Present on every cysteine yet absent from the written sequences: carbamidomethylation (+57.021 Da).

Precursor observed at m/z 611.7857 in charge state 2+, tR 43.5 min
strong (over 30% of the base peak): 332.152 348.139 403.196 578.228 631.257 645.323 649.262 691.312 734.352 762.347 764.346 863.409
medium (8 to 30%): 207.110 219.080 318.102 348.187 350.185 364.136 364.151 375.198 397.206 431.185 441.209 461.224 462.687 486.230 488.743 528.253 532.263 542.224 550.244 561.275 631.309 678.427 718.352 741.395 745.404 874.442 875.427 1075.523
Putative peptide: MDLPAYAIEAE, high, 99%
Mods: none | Precursor error: -1.5 ppm | Backbone bonds with an ion: 6 of 10 | Source protein: ABC transporter ATP-binding protein (CCNA_00188, A0A0H3C4N4) | Location: 1-11 | Species: Caulobacter vibrioides | Precursor neutral mass: 1221.557 Da | Termini: one end was not made by the enzyme
Ion assignments: 762.347 = b7, 863.409 = y8, 348.139 = y3, 645.323 = int. PAYAIE, 403.196 = int. PAYA, 734.352 = a7, 691.312 = b6, 875.427 = b8, 461.224 = y4, 528.253 = b5, 1075.523 = b10, 397.206 = int. DLPA, 532.263 = y5, 219.080 = a2

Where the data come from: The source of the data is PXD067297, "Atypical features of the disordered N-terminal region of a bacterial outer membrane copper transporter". Taxonomy: Caulobacter vibrioides NA1000. Conditions of this sample: strain: NA1000; medium: PYE. The digesting enzyme was trypsin. The instrument in this experiment was timsTOF Pro.